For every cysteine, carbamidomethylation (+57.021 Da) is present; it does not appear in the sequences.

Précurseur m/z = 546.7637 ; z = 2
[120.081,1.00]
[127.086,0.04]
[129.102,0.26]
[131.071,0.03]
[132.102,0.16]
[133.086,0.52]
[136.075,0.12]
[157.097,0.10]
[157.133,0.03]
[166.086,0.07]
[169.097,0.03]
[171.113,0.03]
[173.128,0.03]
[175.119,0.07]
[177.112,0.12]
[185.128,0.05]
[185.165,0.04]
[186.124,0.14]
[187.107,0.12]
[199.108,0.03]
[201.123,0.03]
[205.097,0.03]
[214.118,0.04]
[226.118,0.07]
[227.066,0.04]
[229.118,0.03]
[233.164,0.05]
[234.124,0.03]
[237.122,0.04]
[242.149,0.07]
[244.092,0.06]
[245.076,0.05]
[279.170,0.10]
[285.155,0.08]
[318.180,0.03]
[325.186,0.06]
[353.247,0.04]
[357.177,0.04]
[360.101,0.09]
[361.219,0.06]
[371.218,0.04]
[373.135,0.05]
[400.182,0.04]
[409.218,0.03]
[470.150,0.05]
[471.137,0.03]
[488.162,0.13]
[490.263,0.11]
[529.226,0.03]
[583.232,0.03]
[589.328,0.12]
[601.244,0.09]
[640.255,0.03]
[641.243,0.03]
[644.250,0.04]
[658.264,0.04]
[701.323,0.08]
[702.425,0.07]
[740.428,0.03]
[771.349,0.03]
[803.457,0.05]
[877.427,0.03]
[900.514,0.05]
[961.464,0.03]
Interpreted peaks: 132.102 (y1 +L), 279.170 (y2 +F), 157.097 (b1 +(carb)-L), 285.155 (b2 +Q), 400.182 (b3 +D), 529.226 (b4 +E), 644.250 (b5 +D), 318.180 (y3-18), 129.102 (a1), 360.101 (internal-DED), 373.135 (internal-QDE), 488.162 (internal-QDED), 120.081 (imm. F)
Best candidate: (carb)-LQDEDLGFL 75%

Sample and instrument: The sample was obtained from Homo sapiens. Sample details: material: cord blood serum; clinical group: HLA-conferred type 1 diabetes risk; time: birth. Enzyme used for proteolysis: trypsin. Instrument and fragmentation method: Q Exactive HF, HCD.